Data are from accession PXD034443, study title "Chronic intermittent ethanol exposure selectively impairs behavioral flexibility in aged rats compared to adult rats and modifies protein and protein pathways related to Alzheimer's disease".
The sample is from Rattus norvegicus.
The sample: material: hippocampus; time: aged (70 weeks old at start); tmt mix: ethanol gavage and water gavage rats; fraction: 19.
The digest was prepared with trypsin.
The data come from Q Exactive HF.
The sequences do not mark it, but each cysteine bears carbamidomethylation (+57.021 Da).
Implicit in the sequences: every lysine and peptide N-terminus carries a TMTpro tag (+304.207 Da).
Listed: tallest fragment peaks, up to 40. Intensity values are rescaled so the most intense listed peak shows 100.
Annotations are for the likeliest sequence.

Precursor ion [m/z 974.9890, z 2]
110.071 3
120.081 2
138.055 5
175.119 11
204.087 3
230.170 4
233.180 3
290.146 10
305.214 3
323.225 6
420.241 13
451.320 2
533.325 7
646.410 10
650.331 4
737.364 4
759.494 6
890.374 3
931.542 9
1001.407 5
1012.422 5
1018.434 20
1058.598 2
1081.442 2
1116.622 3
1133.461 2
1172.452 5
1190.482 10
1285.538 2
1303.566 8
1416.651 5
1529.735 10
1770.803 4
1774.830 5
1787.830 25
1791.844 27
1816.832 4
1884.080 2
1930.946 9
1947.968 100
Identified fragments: 175.119 = y1, 290.146 = y2, 890.374 = y7, 1018.434 = y8, 1133.461 = y9, 1190.482 = y10, 1303.566 = y11, 1416.651 = y12, 1529.735 = y13, 420.241 = b1, 533.325 = b2, 646.410 = b3, 759.494 = b4, 931.542 = b6, 1116.622 = b8, 1001.407 = y8-NH3, 305.214 = cleaved tag
Leading candidate: DLLLGDQGWQNDDR (firm, 99%)
PTMs: only the fixed ones
Molecular formula: C77[13C]7H130N22[15N]2O29
Calculated mass: 1947.9611 Da
Error: +1.2 ppm
Measured neutral mass: 1947.963 Da